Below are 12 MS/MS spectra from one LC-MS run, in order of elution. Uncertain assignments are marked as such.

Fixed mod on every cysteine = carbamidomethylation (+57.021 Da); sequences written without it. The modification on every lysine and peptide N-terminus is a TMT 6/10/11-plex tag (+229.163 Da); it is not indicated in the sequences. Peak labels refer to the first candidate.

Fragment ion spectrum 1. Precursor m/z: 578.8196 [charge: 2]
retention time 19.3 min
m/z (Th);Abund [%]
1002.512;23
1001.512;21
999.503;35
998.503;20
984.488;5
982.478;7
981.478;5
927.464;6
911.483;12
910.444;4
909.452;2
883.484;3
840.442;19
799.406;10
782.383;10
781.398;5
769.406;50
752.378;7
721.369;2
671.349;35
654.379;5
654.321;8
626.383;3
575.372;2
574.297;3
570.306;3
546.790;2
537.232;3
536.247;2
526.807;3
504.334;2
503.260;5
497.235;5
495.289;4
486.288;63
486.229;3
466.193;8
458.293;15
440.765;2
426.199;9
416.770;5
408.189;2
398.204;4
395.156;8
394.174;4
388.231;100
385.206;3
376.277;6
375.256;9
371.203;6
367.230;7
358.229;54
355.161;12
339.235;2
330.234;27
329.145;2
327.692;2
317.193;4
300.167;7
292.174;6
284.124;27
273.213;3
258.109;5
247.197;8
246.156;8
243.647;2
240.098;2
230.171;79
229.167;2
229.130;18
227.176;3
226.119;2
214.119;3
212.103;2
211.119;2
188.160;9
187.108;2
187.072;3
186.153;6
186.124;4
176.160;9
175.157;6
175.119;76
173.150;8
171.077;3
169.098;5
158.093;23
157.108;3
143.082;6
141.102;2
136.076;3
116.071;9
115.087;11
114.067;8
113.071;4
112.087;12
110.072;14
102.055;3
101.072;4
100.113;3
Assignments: imm(Q) = 101.072 | imm(R-NH3) = 112.087 | int(AA-CO) = 115.087 | int(PA-CO) = 141.102 | int(AA) = 143.082 | y1-H2O = 157.108 | y1-NH3 = 158.093 | int(PA) = 169.098 | y1 = 175.119 | int(AD) = 187.072 | int(AAA) = 214.119 | int(QP) = 226.119 | y2-NH3 = 229.130 | cleaved tag = 230.171 | y2 = 246.156 | int(ADA) = 258.109 | int(PAD) = 284.124 | y3-NH3 = 300.167 | y3 = 317.193 | int(ADAA) = 329.145 | a1 = 330.234 | int(PADA) = 355.161 | b1 = 358.229 | y4-NH3 = 371.203 | y4 = 388.231 | int(PADAA) = 426.199 | a2 = 458.293 | y5-NH3 = 486.229 | b2 = 486.288 | int(PADAAA) = 497.235 | y5 = 503.260 | precursor-NH3^2+ = 570.306 | y6 = 574.297 | a4 = 626.383 | y7-NH3 = 654.321 | b4 = 654.379 | y7 = 671.349 | b5-NH3 = 752.378 | b5 = 769.406 | y8-H2O = 781.398 | y8-NH3 = 782.383 | y8 = 799.406 | b6 = 840.442 | a7 = 883.484 | b7 = 911.483
Rank 1: QQPADAAAR
Confidence: good

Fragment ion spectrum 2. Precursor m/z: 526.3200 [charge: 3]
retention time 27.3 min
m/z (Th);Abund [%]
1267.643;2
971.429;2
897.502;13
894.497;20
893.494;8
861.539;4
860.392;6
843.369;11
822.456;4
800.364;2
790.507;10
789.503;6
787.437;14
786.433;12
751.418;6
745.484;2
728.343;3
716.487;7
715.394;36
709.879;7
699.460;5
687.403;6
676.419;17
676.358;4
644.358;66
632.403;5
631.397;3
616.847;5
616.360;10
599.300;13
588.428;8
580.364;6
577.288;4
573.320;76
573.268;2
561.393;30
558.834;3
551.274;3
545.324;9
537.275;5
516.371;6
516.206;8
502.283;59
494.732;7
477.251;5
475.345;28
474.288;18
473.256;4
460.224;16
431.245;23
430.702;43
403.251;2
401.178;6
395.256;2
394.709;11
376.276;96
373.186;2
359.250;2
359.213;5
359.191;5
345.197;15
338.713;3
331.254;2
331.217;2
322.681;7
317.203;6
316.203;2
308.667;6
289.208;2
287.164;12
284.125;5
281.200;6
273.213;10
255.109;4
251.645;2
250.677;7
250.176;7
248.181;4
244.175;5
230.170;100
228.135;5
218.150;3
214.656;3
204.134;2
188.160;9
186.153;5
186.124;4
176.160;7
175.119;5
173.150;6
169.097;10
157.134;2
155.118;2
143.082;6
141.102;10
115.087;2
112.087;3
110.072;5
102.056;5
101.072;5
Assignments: nothing assigned
Rank 1: unknown

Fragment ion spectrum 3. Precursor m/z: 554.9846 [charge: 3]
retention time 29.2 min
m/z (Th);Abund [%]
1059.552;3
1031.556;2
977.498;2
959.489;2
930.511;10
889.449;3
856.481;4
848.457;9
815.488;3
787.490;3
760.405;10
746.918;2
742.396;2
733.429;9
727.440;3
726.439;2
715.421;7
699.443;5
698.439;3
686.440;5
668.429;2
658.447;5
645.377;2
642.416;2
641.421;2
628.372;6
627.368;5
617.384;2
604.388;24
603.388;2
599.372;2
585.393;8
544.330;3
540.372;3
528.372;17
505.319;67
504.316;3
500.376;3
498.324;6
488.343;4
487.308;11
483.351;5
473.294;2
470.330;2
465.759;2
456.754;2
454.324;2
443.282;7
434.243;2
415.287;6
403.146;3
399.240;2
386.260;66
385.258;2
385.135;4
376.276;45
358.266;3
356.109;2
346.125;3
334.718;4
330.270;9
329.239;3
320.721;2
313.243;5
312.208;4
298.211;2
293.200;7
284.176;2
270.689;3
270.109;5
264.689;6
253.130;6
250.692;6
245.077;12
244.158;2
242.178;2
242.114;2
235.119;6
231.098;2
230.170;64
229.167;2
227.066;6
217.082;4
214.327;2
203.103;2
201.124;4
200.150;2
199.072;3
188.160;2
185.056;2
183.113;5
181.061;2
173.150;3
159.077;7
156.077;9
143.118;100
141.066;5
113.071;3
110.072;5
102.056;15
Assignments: imm(E) = 102.056 | cleaved tag = 230.170 | y2-H2O^2+ = 244.158 | y1-H2O = 358.266 | y1 = 376.276 | y2-H2O = 487.308 | y2 = 505.319 | y3 = 604.388 | y4-H2O = 715.421 | y4 = 733.429 | b7 = 930.511 | a8 = 1031.556 | b8 = 1059.552
Rank 1: NGILDSTEVEK
Confidence: tentative

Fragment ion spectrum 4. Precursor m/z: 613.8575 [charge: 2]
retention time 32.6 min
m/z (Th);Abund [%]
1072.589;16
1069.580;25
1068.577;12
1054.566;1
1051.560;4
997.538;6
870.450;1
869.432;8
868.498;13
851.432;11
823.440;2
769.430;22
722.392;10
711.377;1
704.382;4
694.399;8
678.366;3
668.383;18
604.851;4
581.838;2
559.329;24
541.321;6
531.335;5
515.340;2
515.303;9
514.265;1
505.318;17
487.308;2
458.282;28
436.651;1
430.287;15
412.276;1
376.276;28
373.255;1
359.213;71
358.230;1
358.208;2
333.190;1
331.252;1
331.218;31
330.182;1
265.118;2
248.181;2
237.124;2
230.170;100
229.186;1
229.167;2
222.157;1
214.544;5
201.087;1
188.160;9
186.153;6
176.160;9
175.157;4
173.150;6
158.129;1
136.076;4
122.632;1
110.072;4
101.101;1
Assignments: nothing assigned
Rank 1: unknown

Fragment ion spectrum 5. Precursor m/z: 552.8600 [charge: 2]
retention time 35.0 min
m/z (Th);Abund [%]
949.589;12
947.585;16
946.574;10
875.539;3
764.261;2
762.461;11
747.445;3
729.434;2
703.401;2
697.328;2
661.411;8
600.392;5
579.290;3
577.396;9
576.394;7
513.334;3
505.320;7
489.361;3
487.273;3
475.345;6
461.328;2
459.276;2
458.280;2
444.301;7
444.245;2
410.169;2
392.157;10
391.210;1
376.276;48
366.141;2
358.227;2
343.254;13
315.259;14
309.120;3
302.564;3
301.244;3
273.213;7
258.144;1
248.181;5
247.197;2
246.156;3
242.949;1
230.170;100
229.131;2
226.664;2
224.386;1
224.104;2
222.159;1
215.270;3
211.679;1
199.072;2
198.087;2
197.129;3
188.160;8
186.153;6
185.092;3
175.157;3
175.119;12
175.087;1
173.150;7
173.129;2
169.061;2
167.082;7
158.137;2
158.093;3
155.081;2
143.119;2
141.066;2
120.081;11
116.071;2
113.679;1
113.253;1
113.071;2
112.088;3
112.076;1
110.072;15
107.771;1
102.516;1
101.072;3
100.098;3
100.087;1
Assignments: nothing assigned
Rank 1: unassigned

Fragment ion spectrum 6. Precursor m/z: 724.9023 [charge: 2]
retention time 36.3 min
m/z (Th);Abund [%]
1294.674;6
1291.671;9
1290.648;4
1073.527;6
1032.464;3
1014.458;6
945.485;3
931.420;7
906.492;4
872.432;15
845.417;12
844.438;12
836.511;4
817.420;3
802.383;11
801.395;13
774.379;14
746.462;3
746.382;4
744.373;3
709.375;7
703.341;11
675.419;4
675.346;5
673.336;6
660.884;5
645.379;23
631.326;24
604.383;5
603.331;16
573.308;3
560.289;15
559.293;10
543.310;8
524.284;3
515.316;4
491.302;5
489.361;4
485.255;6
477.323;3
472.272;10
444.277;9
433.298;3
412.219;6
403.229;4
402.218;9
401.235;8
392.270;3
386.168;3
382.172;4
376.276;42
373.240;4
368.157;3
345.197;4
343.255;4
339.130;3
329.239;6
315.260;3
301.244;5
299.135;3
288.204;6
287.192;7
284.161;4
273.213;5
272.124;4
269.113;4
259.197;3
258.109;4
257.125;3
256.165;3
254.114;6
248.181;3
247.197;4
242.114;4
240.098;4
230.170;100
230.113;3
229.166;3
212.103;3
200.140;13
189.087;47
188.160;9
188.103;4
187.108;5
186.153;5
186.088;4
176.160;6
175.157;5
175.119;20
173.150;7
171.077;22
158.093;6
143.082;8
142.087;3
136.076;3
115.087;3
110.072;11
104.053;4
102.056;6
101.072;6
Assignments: imm(Q) = 101.072 | imm(E) = 102.056 | cleaved tag = 230.170 | y1 = 376.276 | y7-H2O^2+ = 472.272 | y2 = 489.361 | y3 = 604.383 | a4 = 675.346 | y4 = 675.419 | b4 = 703.341 | a5 = 746.382 | y5 = 746.462 | b5 = 774.379 | a6 = 817.420 | b6 = 845.417 | b8 = 1073.527
Rank 1: EESQAADLK
Confidence: speculative

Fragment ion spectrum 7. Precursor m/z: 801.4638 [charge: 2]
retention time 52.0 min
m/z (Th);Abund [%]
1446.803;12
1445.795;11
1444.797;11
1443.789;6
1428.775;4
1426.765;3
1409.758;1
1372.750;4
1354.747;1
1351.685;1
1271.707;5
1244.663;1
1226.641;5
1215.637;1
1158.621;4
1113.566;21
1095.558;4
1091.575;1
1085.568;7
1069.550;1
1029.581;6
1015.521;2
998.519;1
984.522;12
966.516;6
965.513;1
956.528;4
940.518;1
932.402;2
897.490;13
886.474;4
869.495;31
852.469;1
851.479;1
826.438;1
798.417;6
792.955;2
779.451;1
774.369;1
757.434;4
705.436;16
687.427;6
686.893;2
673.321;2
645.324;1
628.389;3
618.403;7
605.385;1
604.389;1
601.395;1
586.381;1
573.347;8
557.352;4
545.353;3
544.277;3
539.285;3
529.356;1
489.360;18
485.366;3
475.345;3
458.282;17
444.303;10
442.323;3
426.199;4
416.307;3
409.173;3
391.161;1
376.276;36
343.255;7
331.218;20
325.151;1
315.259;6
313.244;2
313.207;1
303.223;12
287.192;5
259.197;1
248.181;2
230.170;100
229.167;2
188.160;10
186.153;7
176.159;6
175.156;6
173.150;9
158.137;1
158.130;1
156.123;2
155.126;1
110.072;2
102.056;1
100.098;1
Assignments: nothing assigned
Rank 1: none found
Some peaks fit a peptide that may have been co-isolated: IDVAEEEKYDM(+15.99)EVK (3+), giving y1 = 376.276 | b2 = 458.282 | y2 = 475.345 | b3 = 557.352 | y3 = 604.389 | b4 = 628.389 | b5 = 757.434 | b6 = 886.474 | b7 = 1015.521

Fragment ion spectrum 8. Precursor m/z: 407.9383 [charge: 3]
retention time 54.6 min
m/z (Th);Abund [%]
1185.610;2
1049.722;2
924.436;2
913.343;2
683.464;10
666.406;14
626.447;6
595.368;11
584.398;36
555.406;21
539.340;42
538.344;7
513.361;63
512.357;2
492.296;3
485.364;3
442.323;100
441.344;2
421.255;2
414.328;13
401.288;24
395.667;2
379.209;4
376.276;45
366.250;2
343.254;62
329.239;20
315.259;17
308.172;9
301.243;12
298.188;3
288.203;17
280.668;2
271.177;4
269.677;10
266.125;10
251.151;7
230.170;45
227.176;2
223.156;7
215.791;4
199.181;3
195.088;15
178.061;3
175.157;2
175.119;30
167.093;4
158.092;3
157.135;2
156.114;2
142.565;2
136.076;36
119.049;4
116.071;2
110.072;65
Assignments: nothing assigned
Rank 1: no confident match

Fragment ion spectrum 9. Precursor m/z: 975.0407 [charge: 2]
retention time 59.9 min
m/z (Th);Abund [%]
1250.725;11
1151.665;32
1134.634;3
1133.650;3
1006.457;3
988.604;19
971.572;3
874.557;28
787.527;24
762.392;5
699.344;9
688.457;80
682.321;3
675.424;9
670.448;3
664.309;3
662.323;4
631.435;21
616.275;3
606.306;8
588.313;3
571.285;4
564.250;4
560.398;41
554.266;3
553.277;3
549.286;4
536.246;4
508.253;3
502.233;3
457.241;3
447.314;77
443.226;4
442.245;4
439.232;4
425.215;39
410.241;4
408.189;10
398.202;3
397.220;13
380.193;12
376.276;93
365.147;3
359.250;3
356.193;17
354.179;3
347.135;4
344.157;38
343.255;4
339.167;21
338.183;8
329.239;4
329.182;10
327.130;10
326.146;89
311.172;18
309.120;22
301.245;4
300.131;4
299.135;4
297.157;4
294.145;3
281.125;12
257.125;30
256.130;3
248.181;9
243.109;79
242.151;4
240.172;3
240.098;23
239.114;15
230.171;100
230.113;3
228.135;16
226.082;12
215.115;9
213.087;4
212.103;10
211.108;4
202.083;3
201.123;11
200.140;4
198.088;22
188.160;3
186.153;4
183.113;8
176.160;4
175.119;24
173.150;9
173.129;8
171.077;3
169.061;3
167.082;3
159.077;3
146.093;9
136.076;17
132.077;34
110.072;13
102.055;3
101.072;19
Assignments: nothing assigned
Rank 1: unknown

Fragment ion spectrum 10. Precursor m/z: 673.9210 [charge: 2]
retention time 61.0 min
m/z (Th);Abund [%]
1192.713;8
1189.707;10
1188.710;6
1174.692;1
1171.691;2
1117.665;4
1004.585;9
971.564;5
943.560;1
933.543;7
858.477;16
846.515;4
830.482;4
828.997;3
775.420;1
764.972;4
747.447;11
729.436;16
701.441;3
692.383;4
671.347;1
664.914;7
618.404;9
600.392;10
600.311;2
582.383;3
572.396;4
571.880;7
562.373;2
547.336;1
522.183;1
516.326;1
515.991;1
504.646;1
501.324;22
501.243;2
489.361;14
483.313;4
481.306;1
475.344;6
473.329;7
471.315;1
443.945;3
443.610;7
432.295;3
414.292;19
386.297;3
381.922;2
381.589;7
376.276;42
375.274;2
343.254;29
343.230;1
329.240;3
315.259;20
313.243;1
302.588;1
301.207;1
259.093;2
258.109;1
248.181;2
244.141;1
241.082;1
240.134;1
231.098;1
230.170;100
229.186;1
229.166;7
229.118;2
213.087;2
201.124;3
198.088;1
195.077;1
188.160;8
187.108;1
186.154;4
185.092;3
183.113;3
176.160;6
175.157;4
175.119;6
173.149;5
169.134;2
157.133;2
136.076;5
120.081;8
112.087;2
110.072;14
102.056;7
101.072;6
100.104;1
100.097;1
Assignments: imm(E) = 102.056 | imm(R-NH3) = 112.087 | cleaved tag = 230.170 | a1 = 315.259 | b1 = 343.254 | y1 = 376.276 | y2 = 489.361 | b3-H2O = 582.383 | b3 = 600.392 | y3 = 618.404 | precursor-H2O^2+ = 664.914 | b4 = 729.436 | y4 = 747.447 | y5-H2O = 830.482 | b5 = 858.477 | b6 = 971.564 | y6 = 1004.585
Rank 1: LRTEEIK
Confidence: speculative

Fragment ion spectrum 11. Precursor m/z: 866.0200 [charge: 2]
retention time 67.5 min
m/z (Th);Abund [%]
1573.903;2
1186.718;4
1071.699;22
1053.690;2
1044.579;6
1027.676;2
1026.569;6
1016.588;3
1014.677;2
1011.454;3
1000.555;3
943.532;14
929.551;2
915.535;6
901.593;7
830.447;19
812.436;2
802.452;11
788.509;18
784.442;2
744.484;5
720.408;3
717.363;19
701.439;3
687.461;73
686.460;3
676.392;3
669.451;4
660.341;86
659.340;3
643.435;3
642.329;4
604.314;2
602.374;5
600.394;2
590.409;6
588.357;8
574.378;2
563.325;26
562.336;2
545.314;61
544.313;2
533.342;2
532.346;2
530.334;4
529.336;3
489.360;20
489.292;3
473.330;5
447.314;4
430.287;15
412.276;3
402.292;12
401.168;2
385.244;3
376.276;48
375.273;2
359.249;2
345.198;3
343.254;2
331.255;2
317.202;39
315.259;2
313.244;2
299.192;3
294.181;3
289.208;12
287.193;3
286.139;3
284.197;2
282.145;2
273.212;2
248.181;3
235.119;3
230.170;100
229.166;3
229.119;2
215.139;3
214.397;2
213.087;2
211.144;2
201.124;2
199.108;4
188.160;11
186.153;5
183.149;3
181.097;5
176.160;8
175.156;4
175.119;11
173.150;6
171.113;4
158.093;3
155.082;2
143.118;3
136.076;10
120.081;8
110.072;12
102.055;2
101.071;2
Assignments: imm(E) = 102.055 | int(LG-CO) = 143.118 | int(LG) = 171.113 | int(LD-CO) = 201.124 | int(LD) = 229.119 | cleaved tag = 230.170 | int(LGI) = 284.197 | int(DLG) = 286.139 | a1 = 289.208 | b1 = 317.202 | y1-NH3 = 359.249 | y1 = 376.276 | int(DDLG) = 401.168 | a2 = 402.292 | b2-H2O = 412.276 | b2 = 430.287 | b3 = 545.314 | b4-H2O = 642.329 | b4 = 660.341 | y5 = 788.509 | a6 = 802.452 | b6-H2O = 812.436 | b6 = 830.447 | y6 = 901.593 | a7 = 915.535 | b7 = 943.532 | y8-H2O = 1053.690 | y8 = 1071.699 | y9 = 1186.718
Rank 1: SLDDLGIIAEVK
Confidence: tentative

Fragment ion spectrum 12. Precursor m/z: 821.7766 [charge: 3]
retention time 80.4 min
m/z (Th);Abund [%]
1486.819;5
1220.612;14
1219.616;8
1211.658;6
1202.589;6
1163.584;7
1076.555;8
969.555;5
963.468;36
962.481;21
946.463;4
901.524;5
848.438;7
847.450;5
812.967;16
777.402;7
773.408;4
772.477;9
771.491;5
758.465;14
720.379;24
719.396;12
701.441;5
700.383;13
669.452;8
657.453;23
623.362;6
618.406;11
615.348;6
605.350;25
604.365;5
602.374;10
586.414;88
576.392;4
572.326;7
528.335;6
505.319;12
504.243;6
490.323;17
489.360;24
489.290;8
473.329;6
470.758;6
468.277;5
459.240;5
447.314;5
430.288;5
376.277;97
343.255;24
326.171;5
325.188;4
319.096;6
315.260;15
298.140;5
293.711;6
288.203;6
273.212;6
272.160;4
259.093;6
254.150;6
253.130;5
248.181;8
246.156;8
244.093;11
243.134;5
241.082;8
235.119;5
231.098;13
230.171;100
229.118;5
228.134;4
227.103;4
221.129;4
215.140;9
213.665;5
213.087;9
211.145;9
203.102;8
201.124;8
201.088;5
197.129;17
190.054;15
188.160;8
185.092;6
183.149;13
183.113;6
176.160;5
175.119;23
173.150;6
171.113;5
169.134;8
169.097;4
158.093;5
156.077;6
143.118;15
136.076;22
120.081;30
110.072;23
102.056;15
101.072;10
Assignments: nothing assigned
Rank 1: no reliable match

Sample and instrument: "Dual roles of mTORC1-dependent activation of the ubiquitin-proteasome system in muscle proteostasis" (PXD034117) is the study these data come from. This one is from Mus musculus. Proteomics of mouse muscle with chronic mTORC1 stimulation through muscle-specific Tsc1 deletion, with or without PKB/Akt stimulation, compared with controls. The study tests how mTORC1 drives ubiquitin-proteasome system stimulation and muscle atrophy. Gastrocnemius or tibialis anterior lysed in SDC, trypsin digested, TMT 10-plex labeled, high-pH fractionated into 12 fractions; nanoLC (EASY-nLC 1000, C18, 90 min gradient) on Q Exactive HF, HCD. Recorded for this sample: material: skeletal muscle. The sample was digested using trypsin. The peptides were measured on Q Exactive HF.